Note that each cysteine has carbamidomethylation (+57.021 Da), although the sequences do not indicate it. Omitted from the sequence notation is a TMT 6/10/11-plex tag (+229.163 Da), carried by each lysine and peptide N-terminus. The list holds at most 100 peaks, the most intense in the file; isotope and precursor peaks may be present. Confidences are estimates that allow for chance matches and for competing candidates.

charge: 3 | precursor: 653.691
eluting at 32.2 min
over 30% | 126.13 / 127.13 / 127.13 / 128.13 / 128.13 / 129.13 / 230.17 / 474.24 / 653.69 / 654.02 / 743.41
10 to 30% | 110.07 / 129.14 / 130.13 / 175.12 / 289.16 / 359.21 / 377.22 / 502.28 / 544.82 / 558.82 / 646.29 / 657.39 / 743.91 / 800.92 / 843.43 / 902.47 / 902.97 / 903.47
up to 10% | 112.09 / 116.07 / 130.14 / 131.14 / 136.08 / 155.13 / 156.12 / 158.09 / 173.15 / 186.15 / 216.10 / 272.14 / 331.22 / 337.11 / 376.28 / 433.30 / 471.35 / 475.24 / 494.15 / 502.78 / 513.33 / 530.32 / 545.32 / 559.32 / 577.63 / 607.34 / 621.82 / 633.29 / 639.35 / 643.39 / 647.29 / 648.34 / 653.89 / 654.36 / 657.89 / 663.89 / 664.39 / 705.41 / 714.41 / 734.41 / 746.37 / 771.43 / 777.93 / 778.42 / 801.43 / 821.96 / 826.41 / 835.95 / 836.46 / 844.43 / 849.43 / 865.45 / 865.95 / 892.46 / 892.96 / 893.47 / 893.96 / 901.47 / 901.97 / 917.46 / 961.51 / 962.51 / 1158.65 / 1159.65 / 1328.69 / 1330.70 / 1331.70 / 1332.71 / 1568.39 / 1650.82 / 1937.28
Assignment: EN[Deamidated]GDKIPITNENR, very strong
Modifications: deamidation on N2; Calculated mass: 1958.0475 Da; Intensity explained: 80%; Order taken from the database: G3-D4
Peak annotations: 175.12 y1+, 289.16 y2+, 633.29 y5+, 746.37 y6+, 843.43 y7+, 657.39 y9++, 743.41 y11++, 800.92 y12++, 359.21 b1+, 474.24 b2+, 646.29 b4+, 502.28 b5++, 558.82 b6++, 607.34 b7++, 663.89 b8++, 714.41 b9++, 771.43 b10++, 835.95 b11++, 158.09 y1-NH3+, 272.14 y2-NH3+, 734.41 y11-H2O++, 705.41 b9-H2O++, 331.22 a1+, 653.69 precursor+++, 216.10 int. TN, 471.35 int. KI, 530.32 int. GDK, 643.39 int. GDKI, 112.09 immonium R-NH3, 230.17 intact tag, 126.13 reporter ion, 127.13 reporter ion, 127.13 reporter ion, 128.13 reporter ion, 128.13 reporter ion, 129.13 reporter ion, 129.14 reporter ion, 130.13 reporter ion, 130.14 reporter ion, 131.14 reporter ion, 475.24 b2+ isotope, 502.78 b5++ isotope, 559.32 b6++ isotope, 647.29 b4+ isotope, 654.02 precursor+++ isotope, 654.36 precursor+++ 2nd isotope, 657.89 y9++ isotope, 664.39 b8++ isotope, 743.91 y11++ isotope, 801.43 y12++ isotope, 844.43 y7+ isotope

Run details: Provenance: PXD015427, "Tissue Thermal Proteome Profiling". Sample organism: Rattus norvegicus. enzyme=trypsin. For these measurements the instrument was Q Exactive and fragmentation was done by HCD.